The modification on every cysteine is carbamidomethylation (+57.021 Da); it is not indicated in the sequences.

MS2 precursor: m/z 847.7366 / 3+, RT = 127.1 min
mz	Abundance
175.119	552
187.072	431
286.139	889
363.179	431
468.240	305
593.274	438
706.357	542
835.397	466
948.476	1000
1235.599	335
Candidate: EGVVTVEESQTFGTELELTEGMR
Chance of being right: 90%
Calculated monoisotopic mass: 2540.1952 Da
Share of listed intensity explained: 100%
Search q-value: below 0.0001
Stretches of unproven order: E1-G2, V4-F12, G13-E15, T19-E20, G21-M22
Annotated peaks: y8 948.476, b3 286.139, y1 175.119, y6 706.357, y7 835.397, y5 593.274, b2 187.072, y3 363.179, y11 1235.599, b5-18 468.240

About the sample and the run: Species: Microbacterium sp. Proteolysis was carried out with trypsin. Instrument = Q Exactive HF.